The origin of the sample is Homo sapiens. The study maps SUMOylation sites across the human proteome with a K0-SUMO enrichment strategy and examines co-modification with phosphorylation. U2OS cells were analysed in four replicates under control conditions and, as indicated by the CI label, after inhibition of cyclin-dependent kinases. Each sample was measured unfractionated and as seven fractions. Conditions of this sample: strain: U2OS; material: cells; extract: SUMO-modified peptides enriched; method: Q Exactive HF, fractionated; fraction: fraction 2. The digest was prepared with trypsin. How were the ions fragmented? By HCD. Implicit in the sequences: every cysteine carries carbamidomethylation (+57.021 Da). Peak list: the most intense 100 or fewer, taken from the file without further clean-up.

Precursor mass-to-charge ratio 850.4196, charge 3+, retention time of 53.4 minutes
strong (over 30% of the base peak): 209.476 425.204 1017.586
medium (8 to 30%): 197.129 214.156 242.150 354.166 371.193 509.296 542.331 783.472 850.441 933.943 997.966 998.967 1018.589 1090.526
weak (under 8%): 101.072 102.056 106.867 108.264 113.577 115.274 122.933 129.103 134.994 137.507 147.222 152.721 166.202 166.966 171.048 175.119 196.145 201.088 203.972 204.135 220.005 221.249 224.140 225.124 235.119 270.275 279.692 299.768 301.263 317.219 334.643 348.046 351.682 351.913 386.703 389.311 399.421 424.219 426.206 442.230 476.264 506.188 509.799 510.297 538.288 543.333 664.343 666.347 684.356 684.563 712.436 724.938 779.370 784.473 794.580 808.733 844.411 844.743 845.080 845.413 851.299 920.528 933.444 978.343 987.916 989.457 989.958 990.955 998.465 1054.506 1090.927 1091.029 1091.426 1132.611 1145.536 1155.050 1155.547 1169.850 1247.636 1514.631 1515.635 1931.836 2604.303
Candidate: QLEALENDNFQDDPHAGLPQLGK
Est. probability: 0.99
Alternative assignments: none found
Mods: none
Molecular formula: C110H169N31O39
Precursor mass error: +6.9 ppm
Explained intensity: 63%
Neutral mass: 2548.237 Da
Peak labels:
y2: 204.135
y3: 317.219
y5: 542.331
y7: 712.436
y8: 783.472
y9: 920.528
y10: 1017.586
y10(2+): 509.296
y11: 1132.611
y12: 1247.636
y17(2+): 933.444
y18(2+): 997.966
y19(2+): 1054.506
b2: 242.150
b3: 371.193
b4: 442.230
b6: 684.356
y1-H2O: 129.103
y18-NH3(2+): 989.457
y21-H2O(2+): 1145.536
b2-H2O: 224.140
b2-NH3: 225.124
b3-NH3: 354.166
b4-H2O: 424.219
b4-NH3: 425.204
b5-NH3: 538.288
b6-H2O: 666.347
b13-H2O: 1514.631
b13-NH3: 1515.635
a1: 101.072
a2: 214.156
prec-H2O(3+): 844.411
prec-NH3(3+): 844.743
EA internal: 201.088
PH internal: 235.119
PHAGL internal: 476.264
FQDD internal: 506.188
immonium E: 102.056
b4-NH3 M+1: 426.206
y10(2+) M+1: 509.799
y5 M+1: 543.333
y8 M+1: 784.473
prec-NH3(3+) M+1: 845.080
prec-NH3(3+) M+2: 845.413
y17(2+) M+1: 933.943
y18-NH3(2+) M+1: 989.958
y18(2+) M+1: 998.465
y18(2+) M+2: 998.967
y10 M+1: 1018.589